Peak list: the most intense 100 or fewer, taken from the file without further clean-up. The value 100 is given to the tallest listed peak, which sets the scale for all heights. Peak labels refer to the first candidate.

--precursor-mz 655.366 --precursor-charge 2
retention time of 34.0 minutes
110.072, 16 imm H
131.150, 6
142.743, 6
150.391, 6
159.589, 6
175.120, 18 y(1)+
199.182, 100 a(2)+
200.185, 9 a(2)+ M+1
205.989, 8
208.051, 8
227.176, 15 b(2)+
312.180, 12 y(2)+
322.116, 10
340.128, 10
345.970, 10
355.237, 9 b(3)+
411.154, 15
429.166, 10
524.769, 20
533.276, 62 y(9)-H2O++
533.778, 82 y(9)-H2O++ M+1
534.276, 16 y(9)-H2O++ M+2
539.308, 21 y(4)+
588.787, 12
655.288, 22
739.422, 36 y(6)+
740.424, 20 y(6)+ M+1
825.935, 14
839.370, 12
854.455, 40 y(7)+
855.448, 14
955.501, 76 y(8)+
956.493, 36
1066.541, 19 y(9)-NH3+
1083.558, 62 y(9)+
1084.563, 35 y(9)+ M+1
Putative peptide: LIQTDTVNLHR
Confidence: firm
Formula: C56H96N18O18
Share of listed intensity explained: 74%
Cleavages seen: 7 of 10
Order not fixed by the main ion series: T6-V7, N8-L9

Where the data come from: Biological source: Homo sapiens. MS/MS fragmentation: HCD.